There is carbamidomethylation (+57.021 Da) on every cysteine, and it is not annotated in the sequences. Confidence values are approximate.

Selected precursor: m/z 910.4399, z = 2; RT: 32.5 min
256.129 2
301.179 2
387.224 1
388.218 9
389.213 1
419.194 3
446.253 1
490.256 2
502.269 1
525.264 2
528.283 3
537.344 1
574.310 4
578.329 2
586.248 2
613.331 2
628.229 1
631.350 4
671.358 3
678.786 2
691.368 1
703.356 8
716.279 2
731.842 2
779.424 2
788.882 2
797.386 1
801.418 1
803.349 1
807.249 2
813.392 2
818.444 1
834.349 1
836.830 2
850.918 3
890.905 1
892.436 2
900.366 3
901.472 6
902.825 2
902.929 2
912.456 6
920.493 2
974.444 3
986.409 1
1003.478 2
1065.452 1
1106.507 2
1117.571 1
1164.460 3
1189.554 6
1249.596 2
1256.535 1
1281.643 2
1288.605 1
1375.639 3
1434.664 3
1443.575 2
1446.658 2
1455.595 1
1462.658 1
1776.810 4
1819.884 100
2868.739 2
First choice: LMLSSVGGTGDVEWPSGK
Estimated probability: 0.90
Lower-ranked matches: -
Modified residues: none | Error: -9.3 ppm | Bond coverage: 7 of 17 | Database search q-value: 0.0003 | Neutral mass: 1818.865 Da | Order not fixed by the main ion series: L1-L3, G7-T9, G10-V12, E13-W14, P15-K18
Assignments: parent = 1819.884 | y4 = 388.218 | y12 = 1189.554 | b6 = 631.350 | y9 = 974.444 | y14 = 1375.639 | y15++ = 731.842 | b6-H2O = 613.331 | b12 = 1117.571 | y13 = 1288.605 | y15 = 1462.658

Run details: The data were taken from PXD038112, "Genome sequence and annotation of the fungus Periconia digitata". The material is from Periconia digitata. Proteomic data were generated to support genome annotation of the fungus Periconia digitata, grown in several liquid media. Mycelium proteins were extracted sequentially with different buffers and analysed by LC-MS/MS. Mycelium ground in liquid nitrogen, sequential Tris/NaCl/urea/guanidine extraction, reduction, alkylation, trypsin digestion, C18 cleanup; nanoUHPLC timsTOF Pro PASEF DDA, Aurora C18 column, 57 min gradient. Sample details: strain: Y3 (CNCM I-4278); material: mycelium. The protease here was trypsin. Spectra were acquired on timsTOF Pro.